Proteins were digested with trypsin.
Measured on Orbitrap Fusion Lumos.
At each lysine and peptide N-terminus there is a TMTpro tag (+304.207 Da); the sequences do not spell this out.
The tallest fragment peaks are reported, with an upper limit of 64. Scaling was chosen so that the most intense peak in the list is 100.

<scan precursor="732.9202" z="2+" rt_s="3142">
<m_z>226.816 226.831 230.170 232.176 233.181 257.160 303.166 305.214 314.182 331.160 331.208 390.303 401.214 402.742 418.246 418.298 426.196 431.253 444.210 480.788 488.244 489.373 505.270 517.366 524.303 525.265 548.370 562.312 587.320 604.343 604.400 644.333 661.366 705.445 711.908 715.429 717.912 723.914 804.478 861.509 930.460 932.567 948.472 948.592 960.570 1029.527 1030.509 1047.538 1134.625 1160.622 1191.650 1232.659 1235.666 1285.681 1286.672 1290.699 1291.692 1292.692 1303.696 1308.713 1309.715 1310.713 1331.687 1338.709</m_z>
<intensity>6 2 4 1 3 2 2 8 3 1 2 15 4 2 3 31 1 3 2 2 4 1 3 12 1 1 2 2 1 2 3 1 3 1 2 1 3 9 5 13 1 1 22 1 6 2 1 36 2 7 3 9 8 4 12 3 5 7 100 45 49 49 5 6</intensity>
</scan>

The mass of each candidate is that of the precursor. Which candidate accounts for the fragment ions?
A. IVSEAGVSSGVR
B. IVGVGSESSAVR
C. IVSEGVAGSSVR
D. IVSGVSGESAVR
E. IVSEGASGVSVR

Pick A, IVSEAGVSSGVR. The number of matched b and y ions is 16 for A, 6 for B, 9 for C, 7 for D and 9 for E.

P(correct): 0.99
Assignments: y2-17 (257.160); tag ion (305.214); y3-17 (314.182); int(GVSS) (331.160); y3 (331.208); a1 (390.303); y4-17 (401.214); y4 (418.246); b1 (418.298); y5-17 (488.244); a2 (489.373); y5 (505.270); b2 (517.366); y6-17 (587.320); y6 (604.343); b3 (604.400); y7-17 (644.333); y7 (661.366); b4-18 (715.429); parent-18^2 (723.914); b5 (804.478); b6 (861.509); y10-18 (930.460); a7 (932.567); y10 (948.472); b7 (960.570); y11-18 (1029.527); y11-17 (1030.509); y11 (1047.538); b9 (1134.625); b10 (1191.650); b11 (1290.699); b11 iso1 (1291.692); b11 iso2 (1292.692)